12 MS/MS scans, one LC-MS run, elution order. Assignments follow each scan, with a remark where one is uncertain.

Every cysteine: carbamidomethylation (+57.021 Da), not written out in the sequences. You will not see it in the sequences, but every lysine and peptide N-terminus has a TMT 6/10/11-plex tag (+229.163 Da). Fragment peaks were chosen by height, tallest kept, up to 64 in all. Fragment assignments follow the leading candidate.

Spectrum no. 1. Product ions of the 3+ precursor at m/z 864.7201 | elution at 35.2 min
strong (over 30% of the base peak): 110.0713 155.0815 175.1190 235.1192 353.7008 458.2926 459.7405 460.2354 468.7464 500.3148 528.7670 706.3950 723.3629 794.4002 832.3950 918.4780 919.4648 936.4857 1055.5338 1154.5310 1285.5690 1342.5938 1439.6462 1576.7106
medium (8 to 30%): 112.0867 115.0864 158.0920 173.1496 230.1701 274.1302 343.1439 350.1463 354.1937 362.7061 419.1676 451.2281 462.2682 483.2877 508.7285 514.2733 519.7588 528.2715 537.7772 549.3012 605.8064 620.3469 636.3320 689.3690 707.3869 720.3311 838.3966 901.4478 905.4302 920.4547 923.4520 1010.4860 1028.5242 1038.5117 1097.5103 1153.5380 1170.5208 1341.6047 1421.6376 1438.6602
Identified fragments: 175.12 (y1 +R), 462.27 (y4 +SSL), 549.30 (y5 +S), 636.33 (y6 +S), 723.36 (y7 +S), 794.40 (y8 +A), 1153.54 (y12), 1341.60 (y14 +GM), 1438.66 (y15 +P), 500.31 (b2 +NR), 508.73 (b6++), 158.09 (y1-NH3), 905.43 (y9-NH3), 1421.64 (y15-NH3), 483.29 (b2-NH3), 620.35 (b3-NH3), 706.40 (b4-H3PO4), 353.70 (b4-H3PO4++), 918.48 (b6-H3PO4), 459.74 (b6-H3PO4++), 1055.53 (b7-H3PO4), 528.27 (b7-H3PO4++), 155.08 (internal-PG), 235.12 (internal-HP), 343.14 (internal-PGMG), 350.15 (internal-PDH), 110.07 (imm(H)), 112.09 (imm(R-NH3)), 230.17 (whole tag)
First choice: NRHS(+79.97)PDHPGMGSSQASSSSSLR via the M+1 peak
Probability: 0.99
Other contenders: none in contention
PTMs: phosphorylation on S4

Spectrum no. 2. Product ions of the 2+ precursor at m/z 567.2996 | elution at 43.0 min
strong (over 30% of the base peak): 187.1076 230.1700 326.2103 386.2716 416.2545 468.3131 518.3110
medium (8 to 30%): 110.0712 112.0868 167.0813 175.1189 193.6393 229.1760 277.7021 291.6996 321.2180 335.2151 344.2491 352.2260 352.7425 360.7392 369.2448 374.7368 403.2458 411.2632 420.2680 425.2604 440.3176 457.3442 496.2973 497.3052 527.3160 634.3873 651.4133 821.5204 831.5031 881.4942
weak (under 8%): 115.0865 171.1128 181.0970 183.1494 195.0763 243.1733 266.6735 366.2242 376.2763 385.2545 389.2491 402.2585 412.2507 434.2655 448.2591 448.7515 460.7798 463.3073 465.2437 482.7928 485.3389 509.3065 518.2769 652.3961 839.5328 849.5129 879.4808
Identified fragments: 187.11 (y2 +PA), 386.27 (b1 +R), 485.34 (b2 +V), 468.31 (b2-NH3), 651.41 (b4-H3PO4), 326.21 (b4-H3PO4++), 374.74 (b5-H3PO4++), 849.51 (b6-H3PO4), 425.26 (b6-H3PO4++), 465.24 (b6-H2O++), 457.34 (a2), 518.31 (p-H3PO4++), 112.09 (imm(R-NH3)), 230.17 (whole tag)
First choice: RVPS(+79.97)PTPA
Probability: 0.90
Other contenders: RVPSPT(+79.97)PA [0.10]
The site of the modification is ambiguous.
PTMs: phosphorylation on S4 | Precursor error: +0.2 ppm

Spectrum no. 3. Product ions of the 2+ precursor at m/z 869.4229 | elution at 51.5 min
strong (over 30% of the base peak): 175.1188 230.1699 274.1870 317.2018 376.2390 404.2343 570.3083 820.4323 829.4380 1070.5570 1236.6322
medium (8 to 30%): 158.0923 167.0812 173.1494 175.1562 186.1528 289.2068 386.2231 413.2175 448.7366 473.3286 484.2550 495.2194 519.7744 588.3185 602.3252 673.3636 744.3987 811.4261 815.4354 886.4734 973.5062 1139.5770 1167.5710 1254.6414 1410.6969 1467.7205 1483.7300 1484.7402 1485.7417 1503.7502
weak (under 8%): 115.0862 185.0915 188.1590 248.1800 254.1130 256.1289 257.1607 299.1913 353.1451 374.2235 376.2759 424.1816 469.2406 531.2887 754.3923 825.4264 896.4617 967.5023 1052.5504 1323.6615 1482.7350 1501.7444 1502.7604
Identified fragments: 175.12 (y1 +R), 274.19 (y2 +V), 531.29 (y4 +QE), 602.33 (y5 +A), 673.36 (y6 +A), 744.40 (y7 +A), 815.44 (y8 +A), 886.47 (y9 +A), 973.51 (y10 +S), 1070.56 (y11 +P), 317.20 (b1 +S), 404.23 (b2 +S), 158.09 (y1-NH3), 257.16 (y2-NH3), 1052.55 (y11-H2O), 1139.58 (y12-H3PO4), 1236.63 (y13-H3PO4), 1323.66 (y14-H3PO4), 386.22 (b2-H2O), 570.31 (b4-H3PO4), 754.39 (b6-H3PO4), 825.43 (b7-H3PO4), 896.46 (b8-H3PO4), 967.50 (b9-H3PO4), 289.21 (a1), 376.24 (a2), 820.43 (p-H3PO4++), 167.08 (internal-SP-H2O), 185.09 (internal-SP), 256.13 (internal-PSA), 469.24 (internal-PSAAAA), 230.17 (whole tag)
First choice: SSPS(+79.97)PSAAAAAQEVR
Probability: 0.95
Other contenders: none in contention
PTMs: phosphorylation on S4 | Precursor error: +0.9 ppm

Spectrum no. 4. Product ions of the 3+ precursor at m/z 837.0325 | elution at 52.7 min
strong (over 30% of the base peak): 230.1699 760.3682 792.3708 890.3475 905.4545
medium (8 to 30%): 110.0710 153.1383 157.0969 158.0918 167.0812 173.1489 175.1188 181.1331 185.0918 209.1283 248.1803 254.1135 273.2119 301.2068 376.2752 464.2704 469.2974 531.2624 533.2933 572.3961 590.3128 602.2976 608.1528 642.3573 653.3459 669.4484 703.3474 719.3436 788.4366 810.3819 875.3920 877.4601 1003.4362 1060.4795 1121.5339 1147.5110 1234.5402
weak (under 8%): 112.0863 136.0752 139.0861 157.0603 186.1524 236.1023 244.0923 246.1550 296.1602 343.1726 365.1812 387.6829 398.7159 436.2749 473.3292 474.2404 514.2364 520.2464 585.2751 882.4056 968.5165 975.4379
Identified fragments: 175.12 (y1 +R), 246.16 (y2 +A), 474.24 (y6), 531.26 (y7 +G), 602.30 (y8 +A), 703.35 (y9 +T), 760.37 (y10 +G), 875.39 (y11 +N(+0.98)), 1060.48 (y14 +GGA), 1147.51 (y15 +S), 1234.54 (y16 +S), 301.21 (b1 +A), 464.27 (b2 +Y), 890.35 (b6), 1003.44 (b7 +L), 158.09 (y1-NH3), 343.17 (y4-NH3), 514.24 (y7-NH3), 585.28 (y8-NH3), 533.29 (b3-H2O), 590.31 (b4-H2O), 792.37 (b6-H3PO4), 905.45 (b7-H3PO4), 273.21 (a1), 436.27 (a2), 975.44 (a7), 157.10 (internal-PS-CO), 167.08 (internal-PS-H2O), 185.09 (internal-PS), 244.09 (internal-GAN(+0.98)), 112.09 (imm(R-NH3)), 136.08 (imm(Y)), 230.17 (whole tag)
First choice: AYSGS(+79.97)DLPSSSSGGAN(+0.98)GTAGGGGGAR via the M+1 peak
Probability: 0.90
Other contenders: none in contention
PTMs: phosphorylation on S5 and deamidation on N16

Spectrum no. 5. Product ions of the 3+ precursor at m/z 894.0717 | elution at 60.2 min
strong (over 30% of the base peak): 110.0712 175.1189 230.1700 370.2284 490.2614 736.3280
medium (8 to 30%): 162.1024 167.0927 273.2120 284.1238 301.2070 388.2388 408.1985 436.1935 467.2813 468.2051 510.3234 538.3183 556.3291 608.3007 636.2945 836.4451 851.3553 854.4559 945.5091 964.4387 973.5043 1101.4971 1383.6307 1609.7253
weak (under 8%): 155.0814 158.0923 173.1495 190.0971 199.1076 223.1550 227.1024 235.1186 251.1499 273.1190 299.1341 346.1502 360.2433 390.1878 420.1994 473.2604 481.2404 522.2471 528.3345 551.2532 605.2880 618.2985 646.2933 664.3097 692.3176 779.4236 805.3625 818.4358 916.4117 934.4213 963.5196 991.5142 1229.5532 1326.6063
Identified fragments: 175.12 (y1 +R), 490.26 (y4 +SLD), 301.21 (b1 +A), 468.21 (b2 +S(+79.97)), 636.29 (b4 +PA), 934.42 (b8), 158.09 (y1-NH3), 273.12 (y2-NH3), 370.23 (b2-H3PO4), 467.28 (b3-H3PO4), 538.32 (b4-H3PO4), 779.42 (b7-H3PO4), 836.45 (b8-H3PO4), 916.41 (b8-H2O), 973.50 (b9-H3PO4), 273.21 (a1), 608.30 (a4), 155.08 (internal-PG), 199.11 (internal-PE-CO), 223.16 (internal-HL-CO), 227.10 (internal-PE), 235.12 (internal-HP), 251.15 (internal-HL), 284.12 (internal-PEG), 299.13 (internal-PGSG), 436.19 (internal-PGSGH), 110.07 (imm(H)), 230.17 (whole tag)
First choice: AS(+79.97)PAPGSGHPEGPGAHLDMNSLDR via the M+1 peak
Probability: 0.90
Other contenders: none in contention
PTMs: phosphorylation on S2

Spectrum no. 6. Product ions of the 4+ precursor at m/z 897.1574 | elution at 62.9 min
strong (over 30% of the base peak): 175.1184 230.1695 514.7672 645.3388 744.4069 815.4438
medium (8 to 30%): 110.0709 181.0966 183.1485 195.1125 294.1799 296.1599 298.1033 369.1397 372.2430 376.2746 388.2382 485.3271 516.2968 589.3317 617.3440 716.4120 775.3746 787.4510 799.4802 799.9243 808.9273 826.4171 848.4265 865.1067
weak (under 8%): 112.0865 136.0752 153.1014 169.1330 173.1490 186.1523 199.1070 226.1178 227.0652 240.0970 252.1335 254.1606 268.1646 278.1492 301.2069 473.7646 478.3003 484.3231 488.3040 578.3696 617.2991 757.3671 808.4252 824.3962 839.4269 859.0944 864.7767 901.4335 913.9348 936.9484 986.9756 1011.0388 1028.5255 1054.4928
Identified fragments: 175.12 (y1 +R), 775.37 (y7), 1028.53 (y9 +PR), 514.77 (y9++), 388.24 (b2 +GT), 516.30 (b3 +Q), 645.34 (b4 +E), 744.41 (b5 +V), 815.44 (b6 +A), 757.37 (y7-H2O), 488.30 (a3), 617.34 (a4), 716.41 (a5), 787.45 (a6), 181.10 (internal-PT-H2O), 195.11 (internal-PP), 199.11 (internal-PT), 254.16 (internal-PR), 268.16 (internal-VAP), 110.07 (imm(H)), 112.09 (imm(R-NH3)), 230.17 (whole tag)
First choice: GTQEVAPPT(+79.97)PLT(+79.97)PTSHTANTS(+79.97)PRPVSGMER
Probability: 0.15
Other contenders: GTQEVAPPT(+79.97)PLTPTS(+79.97)HTANTS(+79.97)PRPVSGMER [0.10]; GTQEVAPPTPLT(+79.97)PTS(+79.97)HTANTS(+79.97)PRPVSGMER [0.05]; GTQEVAPPT(+79.97)PLTPTSHT(+79.97)ANTS(+79.97)PRPVSGMER [0.05]; something else [0.65]
The site of the modification is ambiguous.

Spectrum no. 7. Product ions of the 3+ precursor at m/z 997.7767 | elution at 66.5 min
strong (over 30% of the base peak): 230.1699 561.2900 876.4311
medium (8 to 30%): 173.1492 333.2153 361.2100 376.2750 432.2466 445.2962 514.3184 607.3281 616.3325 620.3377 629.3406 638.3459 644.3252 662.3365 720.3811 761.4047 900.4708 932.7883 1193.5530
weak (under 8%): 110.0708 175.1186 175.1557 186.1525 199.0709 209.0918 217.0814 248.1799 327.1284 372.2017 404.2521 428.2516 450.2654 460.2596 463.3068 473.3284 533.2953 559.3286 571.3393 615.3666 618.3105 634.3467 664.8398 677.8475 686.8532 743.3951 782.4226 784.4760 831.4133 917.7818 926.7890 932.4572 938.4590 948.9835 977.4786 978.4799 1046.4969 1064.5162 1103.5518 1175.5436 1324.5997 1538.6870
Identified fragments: 376.28 (y1 +K), 463.31 (y2 +S), 361.21 (b1 +M), 432.25 (b2 +A), 561.29 (b3 +E), 662.34 (b4 +T), 761.40 (b5 +V), 876.43 (b6 +D), 977.48 (b7 +T), 1064.52 (b8 +S), 1193.55 (b9 +E), 1324.60 (b10 +M), 1538.69 (b12 +VN(+0.98)), 445.30 (y2-H2O), 644.33 (b4-H2O), 743.40 (b5-H2O), 1046.50 (b8-H2O), 1175.54 (b9-H2O), 333.22 (a1), 404.25 (a2), 533.30 (a3), 199.07 (internal-DT-H2O), 217.08 (internal-DT), 230.17 (whole tag), 978.48 (b7 isotope)
First choice: MAETVDTSEMVN(+0.98)GAT(+79.97)EQRT(+79.97)SSK
Probability: 0.40
Other contenders: MAETVDTSEMVNGATEQRT(+79.97)S(+79.97)SK via the M+1 peak [0.20]; MAETVDTSEMVNGAT(+79.97)EQRTS(+79.97)SK via the M+1 peak [0.15]; MAETVDTSEMVNGAT(+79.97)EQRT(+79.97)SSK via the M+1 peak [0.10]; something else [0.15]

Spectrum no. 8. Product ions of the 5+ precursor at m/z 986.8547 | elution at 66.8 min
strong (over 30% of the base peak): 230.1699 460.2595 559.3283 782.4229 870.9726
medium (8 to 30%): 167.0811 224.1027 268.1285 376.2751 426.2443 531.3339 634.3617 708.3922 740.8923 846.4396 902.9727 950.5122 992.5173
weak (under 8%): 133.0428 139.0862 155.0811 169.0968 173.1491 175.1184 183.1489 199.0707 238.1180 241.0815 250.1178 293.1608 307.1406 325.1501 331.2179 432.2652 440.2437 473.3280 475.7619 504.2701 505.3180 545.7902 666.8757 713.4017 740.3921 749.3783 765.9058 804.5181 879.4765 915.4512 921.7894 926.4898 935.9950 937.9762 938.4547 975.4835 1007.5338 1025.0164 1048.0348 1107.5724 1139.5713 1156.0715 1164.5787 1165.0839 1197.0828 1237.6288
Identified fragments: 376.28 (y1 +K), 505.32 (y2 +E), 634.36 (y3 +E), 846.44 (y5 +PD), 975.48 (y6 +E), 666.88 (y7++ +K), 740.39 (y8++ +M(+15.99)), 902.97 (y11++ +PLD), 1025.02 (y13++ +N(+0.98)E), 1139.57 (y15++ +TQ), 1197.08 (y16++ +D), 331.22 (b1 +T), 460.26 (b2 +E), 559.33 (b3 +V), 713.40 (b5 +PG), 708.39 (y8-CH4SO++), 870.97 (y11-CH4SO++), 782.42 (b6-H3PO4), 879.48 (b7-H3PO4), 950.51 (b8-H3PO4), 1007.53 (b9-H3PO4), 1237.63 (b11-H3PO4), 432.27 (a2), 531.33 (a3), 155.08 (internal-PG), 169.10 (internal-PA), 133.04 (imm(C(cam))), 230.17 (whole tag), 740.89 (y8++ isotope)
First choice: TEVPGS(+79.97)PAGTEGNCQEATGPSTVDTQN(+0.98)EPLDM(+15.99)KEPDEEK via the M+1 peak
Probability: 0.45
Other contenders: TEVPGS(+79.97)PAGTEGNCQEATGPSTVDTQNEPLDM(+15.99)KEPDEEK via the M+2 peak [0.25]; TEVPGS(+79.97)PAGTEGNCQEATGPSTVDTQ(+0.98)NEPLDM(+15.99)KEPDEEK via the M+1 peak [0.05]; TEVPGS(+79.97)PAGTEGN(+0.98)CQEATGPSTVDTQNEPLDM(+15.99)KEPDEEK via the M+1 peak [0.05]; something else [0.20]
The 1 Da shift has two readings: isotope or deamidation.

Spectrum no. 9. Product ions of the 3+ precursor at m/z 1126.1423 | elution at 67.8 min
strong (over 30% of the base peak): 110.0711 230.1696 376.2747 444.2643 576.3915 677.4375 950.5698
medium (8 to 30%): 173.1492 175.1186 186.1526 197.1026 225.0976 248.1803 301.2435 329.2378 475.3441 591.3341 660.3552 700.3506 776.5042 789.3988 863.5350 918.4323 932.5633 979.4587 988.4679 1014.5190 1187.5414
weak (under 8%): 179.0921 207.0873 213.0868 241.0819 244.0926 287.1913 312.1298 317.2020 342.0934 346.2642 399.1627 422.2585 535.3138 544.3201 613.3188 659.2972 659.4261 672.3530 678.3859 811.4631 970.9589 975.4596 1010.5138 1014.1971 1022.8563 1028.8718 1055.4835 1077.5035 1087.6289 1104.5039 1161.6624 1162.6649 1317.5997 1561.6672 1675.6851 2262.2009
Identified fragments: 376.27 (y1 +K), 475.34 (y2 +V), 576.39 (y3 +T), 677.44 (y4 +T), 776.50 (y5 +V), 863.54 (y6 +S), 950.57 (y7 +S), 1087.63 (y8 +H), 544.32 (y8++), 329.24 (b1 +V), 444.26 (b2 +N(+0.98)), 591.33 (b3 +F), 659.43 (y4-H2O), 932.56 (y7-H2O), 535.31 (y8-H2O++), 660.36 (b4-H3PO4), 789.40 (b5-H3PO4), 918.43 (b6-H3PO4), 975.46 (b7-H3PO4), 1104.50 (b8-H3PO4), 301.24 (a1), 197.10 (internal-SH-CO), 207.09 (internal-SH-H2O), 225.10 (internal-SH), 244.09 (internal-DQ), 312.13 (internal-SHS), 399.16 (internal-SHSS), 110.07 (imm(H)), 230.17 (whole tag)
First choice: VN(+0.98)FS(+79.97)EEGETEEDDQDS(+79.97)SHSSVTTVK via the M+1 peak
Probability: 0.90
Other contenders: none in contention
PTMs: deamidation on N2, phosphorylation on S4 and phosphorylation on S16

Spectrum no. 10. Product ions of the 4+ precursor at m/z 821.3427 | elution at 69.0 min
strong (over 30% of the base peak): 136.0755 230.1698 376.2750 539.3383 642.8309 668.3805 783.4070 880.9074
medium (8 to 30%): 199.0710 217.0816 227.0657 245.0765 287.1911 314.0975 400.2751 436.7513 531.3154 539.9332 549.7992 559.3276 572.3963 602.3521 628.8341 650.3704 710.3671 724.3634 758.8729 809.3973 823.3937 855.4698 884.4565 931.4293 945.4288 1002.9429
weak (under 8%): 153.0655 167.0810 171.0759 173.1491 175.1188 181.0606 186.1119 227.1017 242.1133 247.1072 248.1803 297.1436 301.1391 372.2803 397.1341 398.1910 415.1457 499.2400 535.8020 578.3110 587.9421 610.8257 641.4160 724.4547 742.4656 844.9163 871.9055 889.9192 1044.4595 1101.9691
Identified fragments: 376.28 (y1 +K), 539.34 (y2 +Y), 668.38 (y3 +E), 783.41 (y4 +D), 884.46 (y5 +T), 287.19 (b1 +G), 400.28 (b2 +L), 531.32 (b3 +M), 602.35 (b4 +A), 436.75 (b7++ +GGR), 549.80 (b9++ +PE), 578.31 (b10++ +G), 650.37 (y3-H2O), 855.47 (b7-NH3), 372.28 (a2), 199.07 (internal-SE-H2O), 217.08 (internal-SE), 227.07 (internal-ED-H2O), 227.10 (internal-PE), 245.08 (internal-ED), 136.08 (imm(Y)), 230.17 (whole tag)
First choice: GLMAGGRPEGQY(+79.97)SEDEDT(+79.97)DTDEYK via the M+1 peak
Probability: 0.30
Other contenders: GLMAGGRPEGQY(+79.97)S(+79.97)EDEDTDTDEYK via the M+1 peak [0.25]; GLMAGGRPEGQYS(+79.97)EDEDT(+79.97)DTDEYK via the M+1 peak [0.25]; GLMAGGRPEGQ(+0.98)Y(+79.97)SEDEDT(+79.97)DTDEYK [0.15]

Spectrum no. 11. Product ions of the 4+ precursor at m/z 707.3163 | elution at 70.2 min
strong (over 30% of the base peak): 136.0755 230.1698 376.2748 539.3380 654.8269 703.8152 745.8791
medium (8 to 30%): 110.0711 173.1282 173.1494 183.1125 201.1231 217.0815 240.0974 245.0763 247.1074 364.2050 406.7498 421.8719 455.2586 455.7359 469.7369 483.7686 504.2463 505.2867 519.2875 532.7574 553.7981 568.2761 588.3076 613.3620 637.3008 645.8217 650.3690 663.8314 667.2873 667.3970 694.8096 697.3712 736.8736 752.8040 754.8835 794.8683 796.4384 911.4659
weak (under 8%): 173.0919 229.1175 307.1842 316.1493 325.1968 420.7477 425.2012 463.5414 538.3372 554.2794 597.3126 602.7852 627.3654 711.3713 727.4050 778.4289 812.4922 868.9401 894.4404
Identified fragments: 376.27 (y1 +K), 539.34 (y2 +Y), 667.40 (y3 +Q), 796.44 (y4 +E), 911.47 (y5 +D), 469.74 (b6++), 650.37 (y3-NH3), 778.43 (y4-H2O), 894.44 (y5-NH3), 613.36 (b4-H3PO4), 307.18 (b4-H3PO4++), 727.41 (b5-H3PO4), 364.21 (b5-H3PO4++), 420.75 (b6-H3PO4++), 504.25 (b7-H3PO4++), 532.76 (b8-H3PO4++), 568.28 (b9-H3PO4++), 752.80 (b12-H3PO4++), 316.15 (internal-DIS), 136.08 (imm(Y)), 230.17 (whole tag)
First choice: RTGS(+79.97)NIS(+79.97)GASS(+79.97)DISLDEQYK
Probability: 0.35
Other contenders: RTGS(+79.97)NIS(+79.97)GAS(+79.97)SDISLDEQYK [0.35]; RT(+79.97)GSNIS(+79.97)GASS(+79.97)DISLDEQYK [0.10]; RT(+79.97)GSNIS(+79.97)GAS(+79.97)SDISLDEQYK [0.10]
The site of the modification is ambiguous.

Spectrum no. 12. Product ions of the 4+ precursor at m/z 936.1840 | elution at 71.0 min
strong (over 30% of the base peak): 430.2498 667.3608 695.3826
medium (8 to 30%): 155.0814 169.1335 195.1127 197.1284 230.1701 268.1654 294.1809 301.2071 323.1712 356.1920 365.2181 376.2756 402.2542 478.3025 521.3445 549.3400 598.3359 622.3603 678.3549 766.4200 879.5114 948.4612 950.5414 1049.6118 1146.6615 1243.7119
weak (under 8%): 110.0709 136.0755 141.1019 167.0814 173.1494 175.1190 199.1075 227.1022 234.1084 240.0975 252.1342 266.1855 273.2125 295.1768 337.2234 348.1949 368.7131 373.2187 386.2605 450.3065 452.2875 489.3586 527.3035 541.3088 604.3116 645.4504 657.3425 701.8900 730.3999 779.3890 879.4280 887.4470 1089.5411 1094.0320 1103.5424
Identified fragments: 175.12 (y1 +R), 373.22 (y3 +PT), 541.31 (y5 +PA), 695.38 (y7 +PG), 348.19 (y7++), 766.42 (y8 +A), 879.51 (y9 +L), 950.54 (y10 +A), 1049.61 (y11 +V), 1146.66 (y12 +P), 1243.71 (y13 +P), 622.36 (y13++), 301.21 (b1 +A), 430.25 (b2 +E), 527.30 (b3 +P), 598.34 (b4 +A), 356.19 (y3-NH3), 678.35 (y7-NH3), 667.36 (b5-H3PO4), 779.39 (b11-H3PO4++), 273.21 (a1), 402.25 (a2), 155.08 (internal-PG), 169.13 (internal-PV-CO), 195.11 (internal-PP), 197.13 (internal-PV), 199.11 (internal-PT), 227.10 (internal-EP), 252.13 (internal-PGP), 268.17 (internal-PVA), 294.18 (internal-PPV), 323.17 (internal-APGP), 365.22 (internal-PPVA), 452.29 (internal-PVALA), 478.30 (internal-PPVAL), 549.34 (internal-PPVALA), 230.17 (whole tag)
First choice: AEPAS(+79.97)PDS(+79.97)PKGSS(+79.97)ETETEPPVALAPGPAPTR
Probability: 0.30
Other contenders: AEPAS(+79.97)PDS(+79.97)PKGS(+79.97)SETETEPPVALAPGPAPTR [0.30]; AEPAS(+79.97)PDS(+79.97)PKGSSET(+79.97)ETEPPVALAPGPAPTR [0.20]; AEPAS(+79.97)PDS(+79.97)PKGSSETET(+79.97)EPPVALAPGPAPTR [0.15]
The site of the modification is ambiguous.

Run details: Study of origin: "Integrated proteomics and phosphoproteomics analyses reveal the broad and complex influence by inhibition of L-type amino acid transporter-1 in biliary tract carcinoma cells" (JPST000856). In terms of species, the sample is from Homo sapiens. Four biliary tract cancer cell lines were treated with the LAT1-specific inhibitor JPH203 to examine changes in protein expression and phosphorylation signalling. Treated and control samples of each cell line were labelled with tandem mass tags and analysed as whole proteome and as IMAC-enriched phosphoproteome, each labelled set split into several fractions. Recorded for this sample: strain: HuCCT1; material: biliary tract cancer cells; extract: IMAC phosphopeptide enrichment. Proteins were cut into peptides with trypsin. Instrument | Q Exactive.